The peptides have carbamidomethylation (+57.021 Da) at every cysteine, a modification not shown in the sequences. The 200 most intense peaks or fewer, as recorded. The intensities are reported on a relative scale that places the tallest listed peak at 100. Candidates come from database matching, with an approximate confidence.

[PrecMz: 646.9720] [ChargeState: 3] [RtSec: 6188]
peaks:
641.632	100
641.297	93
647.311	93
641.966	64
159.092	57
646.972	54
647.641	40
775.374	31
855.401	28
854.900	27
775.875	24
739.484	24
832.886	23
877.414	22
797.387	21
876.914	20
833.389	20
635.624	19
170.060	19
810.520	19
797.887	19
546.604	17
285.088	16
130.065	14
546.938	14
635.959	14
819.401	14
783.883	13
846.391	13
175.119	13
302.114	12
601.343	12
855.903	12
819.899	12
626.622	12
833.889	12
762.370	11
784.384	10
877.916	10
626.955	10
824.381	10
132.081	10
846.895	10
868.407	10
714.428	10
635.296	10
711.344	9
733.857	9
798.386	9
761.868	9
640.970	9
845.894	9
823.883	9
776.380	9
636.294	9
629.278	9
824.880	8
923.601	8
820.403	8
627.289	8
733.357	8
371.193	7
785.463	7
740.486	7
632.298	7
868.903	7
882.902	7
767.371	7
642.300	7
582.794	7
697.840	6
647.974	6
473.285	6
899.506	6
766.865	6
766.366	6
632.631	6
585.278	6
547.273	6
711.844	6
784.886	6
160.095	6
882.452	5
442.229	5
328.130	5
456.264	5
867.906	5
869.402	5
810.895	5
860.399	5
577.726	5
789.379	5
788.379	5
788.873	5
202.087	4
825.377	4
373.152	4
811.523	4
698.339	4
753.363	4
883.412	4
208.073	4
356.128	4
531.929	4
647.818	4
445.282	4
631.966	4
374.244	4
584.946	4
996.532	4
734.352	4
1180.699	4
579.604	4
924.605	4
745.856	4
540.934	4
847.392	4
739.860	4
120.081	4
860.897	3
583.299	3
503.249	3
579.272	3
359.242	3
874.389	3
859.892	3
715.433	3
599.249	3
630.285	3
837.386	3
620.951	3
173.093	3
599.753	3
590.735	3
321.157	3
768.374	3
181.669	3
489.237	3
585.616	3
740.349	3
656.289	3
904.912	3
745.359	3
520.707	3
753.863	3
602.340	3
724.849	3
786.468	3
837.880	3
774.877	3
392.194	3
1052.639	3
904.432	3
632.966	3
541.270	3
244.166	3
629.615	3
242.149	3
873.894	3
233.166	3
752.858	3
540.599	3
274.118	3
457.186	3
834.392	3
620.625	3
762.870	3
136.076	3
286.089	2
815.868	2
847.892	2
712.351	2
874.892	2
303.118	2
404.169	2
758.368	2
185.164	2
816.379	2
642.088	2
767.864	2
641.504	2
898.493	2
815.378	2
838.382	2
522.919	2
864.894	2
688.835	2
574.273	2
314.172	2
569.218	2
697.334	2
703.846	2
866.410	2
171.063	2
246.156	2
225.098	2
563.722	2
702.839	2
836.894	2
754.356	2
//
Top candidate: WDATATELNNALQNLAR with a calcium ion in place of two protons (+37.947 Da) (unlocalised) (90%)
Source protein: 6 kDa early secretory antigenic target (esxA, P9WNK7)
Protein positions: 58-74
Neutral mass: 1937.894 Da
Matched peaks: [(159.092, "imm. W"), (160.095, "imm. W M+1"), (173.093, "internal AT"), (175.119, "y1"), (242.149, "internal LQ"), (246.156, "y2"), (274.118, "a2"), (302.114, "b2"), (303.118, "b2 M+1"), (359.242, "y3"), (373.152, "b3"), (473.285, "y4"), (546.604, "y15^3+"), (546.938, "y15^3+ M+1"), (547.273, "y15^3+ M+2"), (584.946, "y16^3+"), (585.278, "y16^3+ M+1"), (585.616, "y16^3+ M+2"), (601.343, "y5"), (640.970, "p-H2O^3+"), (641.297, "p-NH3^3+"), (641.632, "p-NH3^3+ M+1"), (641.966, "p-NH3^3+ M+2"), (642.300, "p-NH3^3+ M+3"), (646.972, "p^3+"), (647.311, "p^3+ M+1"), (647.641, "p^3+ M+2"), (647.974, "p^3+ M+3"), (688.835, "y12-H2O^2+"), (697.840, "y12^2+"), (698.339, "y12^2+ M+1"), (714.428, "y6"), (715.433, "y6 M+1"), (724.849, "y13-NH3^2+"), (733.357, "y13^2+"), (733.857, "y13^2+ M+1"), (774.877, "y14-H2O^2+"), (775.374, "y14-NH3^2+"), (775.875, "y14-NH3^2+ M+1"), (776.380, "y14-NH3^2+ M+2"), (783.883, "y14^2+"), (784.384, "y14^2+ M+1"), (784.886, "y14^2+ M+2"), (785.463, "y7"), (786.468, "y7 M+1"), (810.895, "y15-NH3^2+"), (819.401, "y15^2+"), (819.899, "y15^2+ M+1"), (820.403, "y15^2+ M+2"), (867.906, "y16-H2O^2+"), (868.407, "y16-NH3^2+"), (868.903, "y16-NH3^2+ M+1"), (869.402, "y16-NH3^2+ M+2"), (876.914, "y16^2+"), (877.414, "y16^2+ M+1"), (877.916, "y16^2+ M+2"), (899.506, "y8"), (996.532, "y9-NH3")]

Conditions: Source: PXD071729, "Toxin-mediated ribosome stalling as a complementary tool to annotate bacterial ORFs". The sample material stems from Mycobacterium tuberculosis H37Rv. Peptides were produced with trypsin as the protease. Source instrument: Orbitrap Eclipse.